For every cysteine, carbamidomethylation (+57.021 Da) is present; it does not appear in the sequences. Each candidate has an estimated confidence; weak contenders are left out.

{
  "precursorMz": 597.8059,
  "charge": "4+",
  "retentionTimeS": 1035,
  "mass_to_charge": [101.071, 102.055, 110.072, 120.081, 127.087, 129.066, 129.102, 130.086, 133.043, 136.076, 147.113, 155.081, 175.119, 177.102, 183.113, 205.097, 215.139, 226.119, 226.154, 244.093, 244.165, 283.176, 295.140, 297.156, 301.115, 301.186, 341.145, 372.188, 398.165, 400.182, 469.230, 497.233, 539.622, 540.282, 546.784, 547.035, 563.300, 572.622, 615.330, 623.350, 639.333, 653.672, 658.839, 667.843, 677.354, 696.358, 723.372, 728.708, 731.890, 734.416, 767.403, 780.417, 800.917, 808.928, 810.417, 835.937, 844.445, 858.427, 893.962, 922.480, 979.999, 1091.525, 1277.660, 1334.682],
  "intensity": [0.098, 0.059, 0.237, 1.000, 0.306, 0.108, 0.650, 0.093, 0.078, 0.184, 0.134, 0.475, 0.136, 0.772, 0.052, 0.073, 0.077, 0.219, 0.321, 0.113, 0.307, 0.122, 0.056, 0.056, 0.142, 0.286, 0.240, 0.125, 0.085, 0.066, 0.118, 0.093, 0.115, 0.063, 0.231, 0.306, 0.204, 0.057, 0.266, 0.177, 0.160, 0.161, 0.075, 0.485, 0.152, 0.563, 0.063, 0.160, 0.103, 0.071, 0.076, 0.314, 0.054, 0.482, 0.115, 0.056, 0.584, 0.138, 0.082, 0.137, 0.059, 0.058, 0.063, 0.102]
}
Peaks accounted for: {"147.113": "y1 +K", "244.165": "y2 +P", "301.186": "y3 +G", "623.350": "y7", "767.403": "y9 +GS", "1277.660": "y14", "639.333": "y14^2", "1334.682": "y15 +G", "667.843": "y15^2", "731.890": "y16^2 +K", "780.417": "y17^2 +P", "808.928": "y18^2 +G", "539.622": "y18^3", "844.445": "y19^2 +A", "563.300": "y19^3", "615.330": "y21^3 +GV", "979.999": "y22^2 +D", "653.672": "y22^3", "677.354": "y23^3 +A", "696.358": "y24^3 +G", "728.708": "y25^3 +P", "546.784": "y25^4", "205.097": "b2 +GF", "129.102": "y1-H2O", "130.086": "y1-NH3", "226.154": "y2-H2O", "283.176": "y3-H2O", "658.839": "y15-H2O^2", "723.372": "y16-NH3^2", "835.937": "y19-NH3^2", "177.102": "a2", "101.071": "internal GA-CO", "127.087": "internal PG-CO", "129.066": "internal GA", "155.081": "internal PG", "226.119": "internal PGA", "244.093": "internal GAD", "301.115": "internal GADG", "341.145": "internal PGAD", "398.165": "internal PGADG", "497.233": "internal PGADGV", "102.055": "imm(E)", "120.081": "imm(F)", "547.035": "y25^4 13C"}
Putative peptide: GFPGADGVAGPKGPAGERGSPGPAGPK
Assignment confidence: 0.99
Mods: none
Error: -1.6 ppm
Backbone bonds with an ion: 16 of 26
From protein: Collagen alpha-1(I) chain (COL1A1, P02452)
Location: 494-520
Species: Homo sapiens

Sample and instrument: Species of origin: Homo sapiens. Conditions of this sample: strain: normal human dermal fibroblasts (primary); material: cell culture supernatant (secreted proteins); treatment: untreated control; method: label-free DDA, Q Exactive. Protein cleavage by trypsin. Fragmentation used: HCD.